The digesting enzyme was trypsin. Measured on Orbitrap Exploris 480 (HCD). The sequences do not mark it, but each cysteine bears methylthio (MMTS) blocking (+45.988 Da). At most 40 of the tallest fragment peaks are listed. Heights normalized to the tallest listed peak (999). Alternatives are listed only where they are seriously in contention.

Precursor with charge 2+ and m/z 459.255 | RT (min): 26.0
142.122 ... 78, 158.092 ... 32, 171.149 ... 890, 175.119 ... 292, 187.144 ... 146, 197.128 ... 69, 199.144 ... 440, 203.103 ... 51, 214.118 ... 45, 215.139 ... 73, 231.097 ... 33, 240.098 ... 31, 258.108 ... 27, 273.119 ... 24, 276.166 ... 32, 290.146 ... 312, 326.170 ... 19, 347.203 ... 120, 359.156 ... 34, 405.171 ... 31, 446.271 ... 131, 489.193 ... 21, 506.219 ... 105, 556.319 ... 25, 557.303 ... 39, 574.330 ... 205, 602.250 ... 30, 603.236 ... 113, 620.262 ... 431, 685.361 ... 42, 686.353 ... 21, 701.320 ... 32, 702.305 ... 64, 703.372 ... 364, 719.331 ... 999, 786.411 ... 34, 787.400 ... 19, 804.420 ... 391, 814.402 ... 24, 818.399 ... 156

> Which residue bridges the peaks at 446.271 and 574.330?
The residue matching the gap of 128.059 is glutamine (Q), residue mass 128.059.

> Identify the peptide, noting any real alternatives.
ITEQVATR
P(correct): 0.99
Other contenders: none close

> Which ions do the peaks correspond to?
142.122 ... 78 [?], 158.092 ... 32 [y1-NH3], 171.149 ... 890 [?], 175.119 ... 292 [y1], 187.144 ... 146 [a2], 197.128 ... 69 [b2-H2O], 199.144 ... 440 [?], 203.103 ... 51 [?], 214.118 ... 45 [?], 215.139 ... 73 [b2], 231.097 ... 33 [?], 240.098 ... 31 [?], 258.108 ... 27 [?], 273.119 ... 24 [?], 276.166 ... 32 [y2], 290.146 ... 312 [?], 326.170 ... 19 [b3-H2O], 347.203 ... 120 [y3], 359.156 ... 34 [internal TEQ], 405.171 ... 31 [?], 446.271 ... 131 [y4], 489.193 ... 21 [?], 506.219 ... 105 [?], 556.319 ... 25 [y5-H2O], 557.303 ... 39 [y5-NH3], 574.330 ... 205 [y5], 602.250 ... 30 [?], 603.236 ... 113 [?], 620.262 ... 431 [?], 685.361 ... 42 [y6-H2O], 686.353 ... 21 [y6-NH3], 701.320 ... 32 [?], 702.305 ... 64 [?], 703.372 ... 364 [y6], 719.331 ... 999 [?], 786.411 ... 34 [y7-H2O], 787.400 ... 19 [y7-NH3], 804.420 ... 391 [y7], 814.402 ... 24 [?], 818.399 ... 156 [?]

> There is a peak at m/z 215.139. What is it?
It is b2 at m/z 215.139: the first 2 residues (IT), charge 1+.